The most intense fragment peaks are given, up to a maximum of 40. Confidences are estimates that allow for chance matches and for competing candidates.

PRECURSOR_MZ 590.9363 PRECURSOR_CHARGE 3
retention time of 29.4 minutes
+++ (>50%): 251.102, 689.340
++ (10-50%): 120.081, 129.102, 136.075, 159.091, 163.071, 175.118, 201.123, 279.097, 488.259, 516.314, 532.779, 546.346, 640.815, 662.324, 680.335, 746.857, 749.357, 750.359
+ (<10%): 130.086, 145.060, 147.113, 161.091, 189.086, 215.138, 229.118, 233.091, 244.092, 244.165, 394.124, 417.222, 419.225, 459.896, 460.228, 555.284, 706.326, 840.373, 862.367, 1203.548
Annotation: 175.12 -> y(1), 516.31 -> y(4), 532.78 -> y(8)++, 640.82 -> y(10)++, 689.34 -> y(11)++, 459.90 -> y(11)+++, 746.86 -> y(12)++, 279.10 -> b(2), 394.12 -> b(3), 680.34 -> y(11)-H2O++, 251.10 -> a(2), 201.12 -> int(DL-CO), 229.12 -> int(DL), 136.08 -> imm. Y, 460.23 -> y(11)+++ isotope
Candidates:
1. DYDPTN[+0.9840]RYNDLLDR: 65%
2. DYDPTNRYN[+0.9840]DLLDR: 20%
3. something unlisted: 15%
Measured neutral mass: 1769.787 Da

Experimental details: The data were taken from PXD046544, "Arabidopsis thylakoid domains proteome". The material is from Arabidopsis thaliana. Experimental condition: strain: Col-0; genotype: wild type; material: thylakoid grana fraction. Enzyme used for proteolysis: trypsin. Measured on Q Exactive (HCD).